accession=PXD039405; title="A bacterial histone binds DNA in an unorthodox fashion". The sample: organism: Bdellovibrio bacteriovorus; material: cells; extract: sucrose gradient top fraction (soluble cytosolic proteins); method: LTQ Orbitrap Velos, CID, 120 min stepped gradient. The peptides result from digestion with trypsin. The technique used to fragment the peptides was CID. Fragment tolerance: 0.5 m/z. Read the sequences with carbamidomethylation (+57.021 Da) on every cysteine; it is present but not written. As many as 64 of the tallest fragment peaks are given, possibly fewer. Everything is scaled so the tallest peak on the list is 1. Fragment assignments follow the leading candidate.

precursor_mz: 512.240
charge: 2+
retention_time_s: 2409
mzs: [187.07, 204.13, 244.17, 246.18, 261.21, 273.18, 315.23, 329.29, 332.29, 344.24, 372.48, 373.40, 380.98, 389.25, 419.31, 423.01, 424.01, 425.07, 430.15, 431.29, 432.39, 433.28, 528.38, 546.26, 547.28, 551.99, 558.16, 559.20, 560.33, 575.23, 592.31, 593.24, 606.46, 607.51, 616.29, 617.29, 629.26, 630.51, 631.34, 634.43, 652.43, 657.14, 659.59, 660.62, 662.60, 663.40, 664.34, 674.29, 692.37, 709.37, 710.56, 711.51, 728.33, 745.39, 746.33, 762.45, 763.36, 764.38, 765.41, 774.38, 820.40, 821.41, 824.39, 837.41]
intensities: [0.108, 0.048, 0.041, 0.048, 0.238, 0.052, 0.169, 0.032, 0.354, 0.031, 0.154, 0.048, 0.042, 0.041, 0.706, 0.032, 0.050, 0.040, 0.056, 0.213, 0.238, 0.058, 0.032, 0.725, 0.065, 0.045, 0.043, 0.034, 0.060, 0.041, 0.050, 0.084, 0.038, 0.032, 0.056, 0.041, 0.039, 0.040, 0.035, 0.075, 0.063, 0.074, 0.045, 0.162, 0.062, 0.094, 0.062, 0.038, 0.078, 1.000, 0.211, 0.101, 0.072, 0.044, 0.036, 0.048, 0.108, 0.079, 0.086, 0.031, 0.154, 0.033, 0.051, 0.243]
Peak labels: b2 = 187.07; y2 = 204.13; y3-NH3 = 244.17; y3 = 261.21; b3 or y4-NH3 = 315.23; y4 = 332.29; y8^2+ = 419.31; y5 = 431.29; y6-H2O = 528.38; y6 = 546.26; y6 isotope = 547.28; b5-H2O = 575.23; b5 = 593.24; b6-H2O = 674.29; y7 = 709.37; y7 isotope = 710.56; b7-H2O = 745.39; b7 = 763.36; b8 = 820.40; b8 isotope = 821.41; y8 = 837.41
Leading candidate: ADQYDVAGGK
Certainty: 0.99
Modified residues: none | Elemental formula: C43H66N12O17 | Explained intensity: 64% | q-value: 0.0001 | Protein match: VWFA domain-containing protein (Bd3132, Q6MIM2) | Residues: 522-531 | Organism: Bdellovibrio bacteriovorus | Order not fixed by the main ion series: A1-D2, G9-K10